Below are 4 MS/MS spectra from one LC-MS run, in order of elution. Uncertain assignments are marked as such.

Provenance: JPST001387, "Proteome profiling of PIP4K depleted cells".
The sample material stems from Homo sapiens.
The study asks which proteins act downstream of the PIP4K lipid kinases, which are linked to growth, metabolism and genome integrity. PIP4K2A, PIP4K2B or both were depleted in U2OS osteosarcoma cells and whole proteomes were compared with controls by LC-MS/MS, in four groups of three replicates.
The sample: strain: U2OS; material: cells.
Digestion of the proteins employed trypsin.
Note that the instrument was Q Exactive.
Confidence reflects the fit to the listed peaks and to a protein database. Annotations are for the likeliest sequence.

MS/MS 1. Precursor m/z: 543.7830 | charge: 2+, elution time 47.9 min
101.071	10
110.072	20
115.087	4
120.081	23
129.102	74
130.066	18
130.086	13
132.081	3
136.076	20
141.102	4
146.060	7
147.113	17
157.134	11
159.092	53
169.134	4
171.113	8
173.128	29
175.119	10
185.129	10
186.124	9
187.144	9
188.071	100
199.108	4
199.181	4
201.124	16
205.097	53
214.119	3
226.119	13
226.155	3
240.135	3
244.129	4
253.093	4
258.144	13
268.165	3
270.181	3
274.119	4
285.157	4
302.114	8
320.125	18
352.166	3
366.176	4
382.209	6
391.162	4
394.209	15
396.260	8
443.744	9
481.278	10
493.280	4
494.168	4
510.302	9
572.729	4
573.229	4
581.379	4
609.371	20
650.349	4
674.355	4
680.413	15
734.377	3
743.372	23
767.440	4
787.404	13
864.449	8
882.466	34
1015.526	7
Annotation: 205.097 [y1]; 159.092 [immonium W]; 882.466 [b9]; 609.371 [b6]; 320.125 [y2]; 680.413 [b7]; 258.144 [int(VAS)]; 481.278 [int(PGINV)]; 510.302 [b5]; 302.114 [y2-H2O]; 396.260 [b4]; 382.209 [int(PGIN)]; 285.157 [int(GIN)]; 767.440 [b8]; 493.280 [b5-NH3]; 581.379 [a6]; 226.155 [b2]; 268.165 [int(PGI)]; 240.135 [int(VAS-H2O)]
Top hit: KPGINVASDW
Estimated confidence: 0.99
Elemental formula: C49H75N13O15; Mass error: +0.8 ppm; Precursor neutral mass: 1085.551 Da; Order not shown by the fragments: K1-P2, G3-I4

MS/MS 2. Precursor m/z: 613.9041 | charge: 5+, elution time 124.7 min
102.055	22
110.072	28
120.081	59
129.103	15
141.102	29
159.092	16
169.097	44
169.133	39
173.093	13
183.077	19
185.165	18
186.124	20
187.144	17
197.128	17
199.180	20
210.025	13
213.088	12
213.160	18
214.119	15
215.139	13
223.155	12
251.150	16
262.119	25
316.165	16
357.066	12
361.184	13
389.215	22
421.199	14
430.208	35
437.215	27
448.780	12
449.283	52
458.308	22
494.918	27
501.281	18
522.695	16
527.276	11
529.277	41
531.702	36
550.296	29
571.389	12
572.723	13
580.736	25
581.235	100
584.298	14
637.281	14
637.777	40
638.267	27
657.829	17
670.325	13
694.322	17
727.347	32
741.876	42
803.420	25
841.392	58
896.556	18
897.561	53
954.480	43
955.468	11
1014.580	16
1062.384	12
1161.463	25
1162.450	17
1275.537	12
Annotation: 120.081 [immonium F]; 102.055 [immonium E]; 187.144 [a2]; 197.128 [b2-H2O]; 215.139 [b2]; 955.468 [y16²⁺]
Top hit: TINEVEN[+0.9840]QILTRDAKGISQEQMNEFR via the M+1 peak
Estimated confidence: 0.20
Not ruled out: TIN[+0.9840]EVENQILTRDAKGISQEQMNEFR via the M+1 peak [0.15]; TINEVENQ[+0.9840]ILTRDAKGISQEQMNEFR via the M+1 peak [0.05]; anything else [0.60]
Precursor neutral mass: 3064.484 Da (M+1 peak)

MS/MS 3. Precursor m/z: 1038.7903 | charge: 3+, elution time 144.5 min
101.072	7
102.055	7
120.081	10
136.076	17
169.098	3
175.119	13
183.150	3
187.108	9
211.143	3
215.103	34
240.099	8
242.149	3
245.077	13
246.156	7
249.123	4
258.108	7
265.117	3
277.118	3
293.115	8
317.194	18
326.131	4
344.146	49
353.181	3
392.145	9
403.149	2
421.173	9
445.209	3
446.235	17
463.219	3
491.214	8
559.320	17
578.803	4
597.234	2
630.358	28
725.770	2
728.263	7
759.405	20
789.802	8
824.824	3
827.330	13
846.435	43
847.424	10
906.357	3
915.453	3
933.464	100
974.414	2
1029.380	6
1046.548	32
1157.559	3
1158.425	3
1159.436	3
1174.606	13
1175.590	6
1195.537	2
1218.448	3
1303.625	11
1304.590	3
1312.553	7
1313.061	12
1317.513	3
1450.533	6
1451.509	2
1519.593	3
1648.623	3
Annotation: 933.464 [y9]; 344.146 [b3]; 846.435 [y8]; 215.103 [b2]; 1046.548 [y10]; 630.358 [y6]; 759.405 [y7]; 317.194 [y3]; 136.076 [immonium Y]; 559.320 [y5]; 446.235 [y4]; 1174.606 [y11]; 175.119 [y1]; 245.077 [int(DE)]; 120.081 [immonium F]; 421.173 [int(YEQ)]; 187.108 [a2]; 392.145 [int(DEF)]; 491.214 [b4]; 240.099 [int(EQ-H2O)]; 293.115 [int(EY)]; 101.072 [immonium Q]; 102.055 [immonium E]; 258.108 [int(EQ)]; 246.156 [y2]; 326.131 [b3-H2O]; 249.123 [int(EF-CO)]; 578.803 [y11-H2O²⁺]; 463.219 [a4]; 265.117 [int(EY-CO)]; 915.453 [y9-H2O]; 183.150 [int(PL-CO)]; 277.118 [int(EF)]; 211.143 [int(PL)]; 242.149 [int(QL)]
Top hit: VDEFPLC[+57.0215]GHM[+31.9898]VSDEYEQLSSEALEAAR
Estimated confidence: 0.80
Not ruled out: anything else [0.20]
Precursor neutral mass: 3113.349 Da

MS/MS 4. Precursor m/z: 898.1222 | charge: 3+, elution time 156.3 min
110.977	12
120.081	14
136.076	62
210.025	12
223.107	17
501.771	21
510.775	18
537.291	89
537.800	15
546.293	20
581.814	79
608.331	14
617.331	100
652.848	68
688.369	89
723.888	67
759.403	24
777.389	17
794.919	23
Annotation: 617.331 [b14²⁺]; 537.291 [b12-H2O²⁺]; 688.369 [b16²⁺]; 581.814 [b13²⁺]; 652.848 [b15²⁺]; 723.888 [b17²⁺]; 136.076 [immonium Y]; 759.403 [b18²⁺]; 794.919 [b19²⁺]; 501.771 [b11-H2O²⁺]; 546.293 [b12²⁺]; 510.775 [b11²⁺]
Top hit: HLLPTSGAAATAAAAAAAAAAVTAASTSYY
Estimated confidence: 0.90
Elemental formula: C118H186N32O40; Mass error: -2.1 ppm; Precursor neutral mass: 2691.345 Da; Order not shown by the fragments: H1-T11, A20-Y30